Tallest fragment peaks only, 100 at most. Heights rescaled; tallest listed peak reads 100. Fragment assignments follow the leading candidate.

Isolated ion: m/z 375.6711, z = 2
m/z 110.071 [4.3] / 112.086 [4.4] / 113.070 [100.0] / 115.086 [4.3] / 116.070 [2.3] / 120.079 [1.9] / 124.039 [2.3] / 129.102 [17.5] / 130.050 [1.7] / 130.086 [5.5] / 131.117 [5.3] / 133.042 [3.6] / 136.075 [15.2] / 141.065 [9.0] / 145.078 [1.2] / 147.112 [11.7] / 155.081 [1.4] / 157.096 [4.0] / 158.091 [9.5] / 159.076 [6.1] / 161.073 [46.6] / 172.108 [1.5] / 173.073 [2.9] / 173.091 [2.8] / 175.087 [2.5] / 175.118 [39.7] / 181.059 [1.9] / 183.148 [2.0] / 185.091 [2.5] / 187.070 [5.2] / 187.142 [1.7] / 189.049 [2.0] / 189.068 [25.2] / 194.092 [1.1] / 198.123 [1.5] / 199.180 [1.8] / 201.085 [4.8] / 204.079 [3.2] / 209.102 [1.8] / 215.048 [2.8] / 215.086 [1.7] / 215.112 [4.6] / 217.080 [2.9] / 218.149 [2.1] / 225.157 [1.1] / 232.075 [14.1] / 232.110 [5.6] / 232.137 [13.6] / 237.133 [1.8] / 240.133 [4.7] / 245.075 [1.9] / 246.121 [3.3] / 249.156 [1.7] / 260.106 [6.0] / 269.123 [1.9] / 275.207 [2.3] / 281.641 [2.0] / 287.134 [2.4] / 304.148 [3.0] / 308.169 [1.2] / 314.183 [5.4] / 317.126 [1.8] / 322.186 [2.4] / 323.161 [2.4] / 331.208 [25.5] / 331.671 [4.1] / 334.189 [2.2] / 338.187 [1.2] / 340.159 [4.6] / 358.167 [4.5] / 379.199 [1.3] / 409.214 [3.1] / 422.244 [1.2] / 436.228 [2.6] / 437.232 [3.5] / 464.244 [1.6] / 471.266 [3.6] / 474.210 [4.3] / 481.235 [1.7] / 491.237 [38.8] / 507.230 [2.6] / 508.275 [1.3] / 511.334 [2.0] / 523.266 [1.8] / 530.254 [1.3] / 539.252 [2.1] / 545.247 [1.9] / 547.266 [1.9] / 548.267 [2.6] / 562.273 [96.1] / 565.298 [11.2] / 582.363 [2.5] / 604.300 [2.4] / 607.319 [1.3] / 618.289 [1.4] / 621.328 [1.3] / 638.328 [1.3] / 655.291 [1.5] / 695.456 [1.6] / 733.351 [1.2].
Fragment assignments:
m/z 175.118: y1 +R
m/z 232.137: y2 +G
m/z 331.208: y3 +V
m/z 491.237: y4 +C(cam)
m/z 246.121: y4²⁺
m/z 562.273: y5 +A
m/z 281.641: y5²⁺
m/z 189.068: b2 +GM
m/z 260.106: b3 +A
m/z 158.091: y1-NH3
m/z 215.112: y2-NH3
m/z 314.183: y3-NH3
m/z 474.210: y4-NH3
m/z 545.247: y5-NH3
m/z 161.073: a2
m/z 232.110: a3
m/z 129.102: int. VG-CO
m/z 157.096: int. VG
m/z 204.079: int. AC(cam)-CO
m/z 232.075: int. AC(cam)
m/z 317.126: int. C(cam)VG
m/z 112.086: immonium R-NH3
m/z 133.042: immonium C(cam)
Possible sequences:
  GMAC(cam)VGR, confident, 98%
Modifications: carbamidomethylation on C4
Molecular formula: C28H51N11O9S2
Precursor mass error: -4.8 ppm
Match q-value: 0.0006
Observed mass: 749.328 Da

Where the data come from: This one is from Homo sapiens. The proteins had been digested by trypsin. Spectra from Orbitrap Exploris 480, fragmentation method HCD.